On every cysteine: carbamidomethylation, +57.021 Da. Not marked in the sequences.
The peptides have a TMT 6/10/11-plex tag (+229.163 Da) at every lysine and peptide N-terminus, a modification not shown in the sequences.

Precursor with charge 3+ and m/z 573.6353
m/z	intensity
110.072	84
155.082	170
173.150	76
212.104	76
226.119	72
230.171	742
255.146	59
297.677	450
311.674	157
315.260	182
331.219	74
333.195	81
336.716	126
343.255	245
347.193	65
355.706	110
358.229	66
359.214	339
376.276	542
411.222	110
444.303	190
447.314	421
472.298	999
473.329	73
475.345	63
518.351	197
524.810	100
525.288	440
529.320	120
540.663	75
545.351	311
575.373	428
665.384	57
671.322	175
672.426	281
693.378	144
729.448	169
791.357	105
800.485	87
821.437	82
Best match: EPS(+79.97)PAQAGPGAAK
Probability correct: 99%
Other contenders: -
Chemical formula: C66[13C]8H122N17[15N]2O25P; Calculated monoisotopic mass: 1717.8806 Da; Bond coverage: 9 of 12; Source protein: Transcription factor MafA (Mafa, Q8CF90)
Ions assigned: 376.276 is y1 +K | 447.314 is y2 +A | 518.351 is y3 +A | 575.373 is y4 +G | 672.426 is y5 +P | 336.716 is y5^2+ | 729.448 is y6 +G | 800.485 is y7 +A | 359.214 is b1 +E | 791.357 is b5 | 525.288 is b3-H3PO4 | 693.378 is b5-H3PO4 | 821.437 is b6-H3PO4 | 331.219 is a1 | 155.082 is GP internal | 212.104 is GPG internal | 226.119 is AGP internal | 230.171 is tag ion

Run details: Species of origin: Mus musculus.